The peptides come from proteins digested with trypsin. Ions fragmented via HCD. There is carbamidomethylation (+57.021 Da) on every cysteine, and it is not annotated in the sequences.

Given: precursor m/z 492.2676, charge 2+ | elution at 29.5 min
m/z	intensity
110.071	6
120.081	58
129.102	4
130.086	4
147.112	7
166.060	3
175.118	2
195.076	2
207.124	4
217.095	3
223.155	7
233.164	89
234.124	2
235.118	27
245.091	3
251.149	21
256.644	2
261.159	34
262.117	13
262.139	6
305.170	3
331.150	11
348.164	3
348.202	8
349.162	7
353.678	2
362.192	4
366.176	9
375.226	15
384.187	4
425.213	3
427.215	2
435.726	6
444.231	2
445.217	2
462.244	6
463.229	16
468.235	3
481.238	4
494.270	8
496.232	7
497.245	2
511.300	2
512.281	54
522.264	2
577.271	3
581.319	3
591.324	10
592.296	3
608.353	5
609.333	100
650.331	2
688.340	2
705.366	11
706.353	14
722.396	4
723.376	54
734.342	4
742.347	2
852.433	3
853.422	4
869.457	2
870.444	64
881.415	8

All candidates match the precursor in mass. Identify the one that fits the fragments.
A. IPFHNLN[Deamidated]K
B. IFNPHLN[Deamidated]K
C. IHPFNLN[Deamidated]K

B
Counting the matched b and y ions gives 6 for A, 13 for B and 8 for C.

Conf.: very strong
Labelled peaks: 609.33 y5, 233.16 a2, 870.44 y7, 120.08 imm F, 723.38 y6, 512.28 y4, 261.16 b2, 235.12 internal PH, 251.15 internal HL, 463.23 internal PHLN[Deamidated], 375.23 y3, 706.35 y6-NH3, 262.12 internal FN, 705.37 b6-NH3, 366.18 internal HLN[Deamidated], 494.27 y4-H2O, 348.20 internal PHL, 223.16 internal HL-CO, 496.23 internal FNPH, 147.11 y1, 349.16 internal NPH, 110.07 imm H, 435.73 y7++, 462.24 internal NPHL, 262.14 y2, 129.10 y1-H2O, 130.09 y1-NH3, 722.40 b6, 207.12 internal PH-CO, 362.19 y6++, 853.42 y7-NH3, 305.17 y5++, 256.64 y4++, 353.68 y6-NH3++, 427.22 y7-NH3++, 234.12 internal FN-CO